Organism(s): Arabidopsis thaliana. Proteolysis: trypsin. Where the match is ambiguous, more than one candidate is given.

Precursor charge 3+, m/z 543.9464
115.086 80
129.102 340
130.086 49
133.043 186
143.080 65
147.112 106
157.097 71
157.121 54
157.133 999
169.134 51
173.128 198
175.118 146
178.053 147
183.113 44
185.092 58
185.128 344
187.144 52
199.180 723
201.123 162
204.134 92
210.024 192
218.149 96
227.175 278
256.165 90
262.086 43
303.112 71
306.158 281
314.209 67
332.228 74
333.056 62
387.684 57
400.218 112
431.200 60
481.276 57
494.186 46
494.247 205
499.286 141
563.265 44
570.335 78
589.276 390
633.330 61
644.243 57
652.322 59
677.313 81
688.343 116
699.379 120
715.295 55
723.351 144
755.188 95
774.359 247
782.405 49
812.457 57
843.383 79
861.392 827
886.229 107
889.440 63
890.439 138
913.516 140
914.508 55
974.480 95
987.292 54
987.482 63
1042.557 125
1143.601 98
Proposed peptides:
  AIAAC(+57.02)TETIETHKGK (almost certain, 99%)
Modified residues: carbamidomethylation on C5; Elemental formula: C68H116N20O24S; Theoretical neutral mass: 1628.8192 Da; Precursor error: -1.1 ppm; Intensity explained: 34%; Order taken from the database: A1-I2, T11-H12
Marked peaks: y1-H2O 129.10, y1-NH3 130.09, Imm-C(cam) 133.04, y1 147.11, a2 157.13, b2 185.13, y2 204.13, b3 256.17, int AAC(+57.02) 303.11, y3 332.23, y5 570.34, y11++ 652.32, y6 699.38, y13++ 723.35, y7 812.46, y8 913.52, y9 1042.56, y10 1143.60